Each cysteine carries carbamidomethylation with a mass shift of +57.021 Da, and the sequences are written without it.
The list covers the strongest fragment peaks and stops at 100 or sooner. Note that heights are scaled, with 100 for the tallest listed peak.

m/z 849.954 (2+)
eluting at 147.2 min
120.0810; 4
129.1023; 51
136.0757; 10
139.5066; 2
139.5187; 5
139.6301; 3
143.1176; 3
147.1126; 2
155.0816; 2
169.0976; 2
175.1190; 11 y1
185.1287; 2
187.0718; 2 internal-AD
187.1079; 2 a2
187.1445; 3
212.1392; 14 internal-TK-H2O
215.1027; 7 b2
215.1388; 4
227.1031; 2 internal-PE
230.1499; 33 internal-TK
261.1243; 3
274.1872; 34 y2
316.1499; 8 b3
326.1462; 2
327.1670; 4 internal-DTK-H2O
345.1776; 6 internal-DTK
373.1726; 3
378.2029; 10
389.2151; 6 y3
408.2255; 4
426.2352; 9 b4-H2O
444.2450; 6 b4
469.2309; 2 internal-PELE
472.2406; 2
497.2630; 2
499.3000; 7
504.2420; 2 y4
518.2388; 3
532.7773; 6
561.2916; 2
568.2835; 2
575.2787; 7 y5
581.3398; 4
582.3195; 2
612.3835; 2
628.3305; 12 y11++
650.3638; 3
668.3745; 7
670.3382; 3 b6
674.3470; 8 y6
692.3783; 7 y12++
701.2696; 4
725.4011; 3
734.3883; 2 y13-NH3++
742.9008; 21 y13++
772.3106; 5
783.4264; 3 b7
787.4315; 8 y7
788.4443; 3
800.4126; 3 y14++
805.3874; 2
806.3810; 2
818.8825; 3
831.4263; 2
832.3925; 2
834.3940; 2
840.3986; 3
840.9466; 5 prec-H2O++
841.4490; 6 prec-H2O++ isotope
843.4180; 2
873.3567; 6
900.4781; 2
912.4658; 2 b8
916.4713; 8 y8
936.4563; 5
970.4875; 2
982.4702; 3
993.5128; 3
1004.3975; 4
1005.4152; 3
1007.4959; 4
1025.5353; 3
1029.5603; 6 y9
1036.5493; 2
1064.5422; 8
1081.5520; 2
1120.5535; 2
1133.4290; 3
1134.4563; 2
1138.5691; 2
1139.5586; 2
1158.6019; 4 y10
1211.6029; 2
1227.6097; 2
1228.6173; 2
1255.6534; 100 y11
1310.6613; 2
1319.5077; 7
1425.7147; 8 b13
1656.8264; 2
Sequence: VDTKPELEIVADDVR
Certainty: 90%
Formula: C73H123N19O27
Monoisotopic mass: 1697.8836 Da
Share of listed intensity explained: 58%
Measured neutral mass: 1697.893 Da
Stretches of unproven order: none

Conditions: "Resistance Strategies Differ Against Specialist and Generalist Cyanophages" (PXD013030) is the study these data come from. Proteins extracted in 2% SDC with sonication, reduced, alkylated and digested twice with trypsin, desalted on C18 tips; label-free reverse-phase nanoLC (180 min gradient) on a Q Exactive Plus, positive mode, top-10 HCD. Recorded for this sample: organism: Synechococcus; treatment: uninfected. Digest: trypsin. Fragmentation used: HCD.